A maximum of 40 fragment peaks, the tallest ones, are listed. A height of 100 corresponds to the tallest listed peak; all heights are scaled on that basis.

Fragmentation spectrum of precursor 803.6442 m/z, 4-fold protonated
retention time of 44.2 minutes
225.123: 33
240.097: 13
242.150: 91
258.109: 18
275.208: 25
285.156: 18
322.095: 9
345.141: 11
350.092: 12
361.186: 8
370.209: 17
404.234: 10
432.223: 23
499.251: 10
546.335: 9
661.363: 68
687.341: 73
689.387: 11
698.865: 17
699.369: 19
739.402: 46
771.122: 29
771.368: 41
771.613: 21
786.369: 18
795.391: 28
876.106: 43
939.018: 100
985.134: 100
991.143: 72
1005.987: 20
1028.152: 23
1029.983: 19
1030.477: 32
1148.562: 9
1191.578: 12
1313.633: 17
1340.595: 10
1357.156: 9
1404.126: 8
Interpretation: LQQESPFSFHGNKAEDTSEKVEFTAEKK (prob. 0.90)
Modified residues: none; Molecular formula: C141H215N37O49; Mass error: +0.2 ppm; Explained intensity: 30%; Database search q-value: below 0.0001; Source protein: Nuclear pore complex protein Nup50 (Nup50, Q9JIH2); Organism: Mus musculus; Precursor neutral mass: 3210.548 Da; Residues the ladder does not order: L1-Q2, P6-F7, S8-H10, G11-A14, E15-D16, T17-E26
Explained peaks:
275.208 y2+
698.865 y12++
1005.987 y18++
1191.578 y21++
1313.633 y23++
876.106 y23+++
1357.156 y24++
242.150 b2+
370.209 b3+
499.251 b4+
786.369 b14++
225.123 b2-NH3+
345.141 int(QES)
699.369 y12++ 13C

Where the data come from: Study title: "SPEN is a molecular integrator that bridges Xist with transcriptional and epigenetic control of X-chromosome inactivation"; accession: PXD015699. Sample organism: Mus musculus. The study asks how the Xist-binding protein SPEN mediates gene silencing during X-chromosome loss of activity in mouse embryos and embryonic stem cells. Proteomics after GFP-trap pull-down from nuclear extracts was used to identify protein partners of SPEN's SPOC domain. Sample conditions: material: nuclear extract; extract: GFP-trap immunoprecipitate. Proteins were digested with trypsin. Instrument: Q Exactive HF-X, HCD.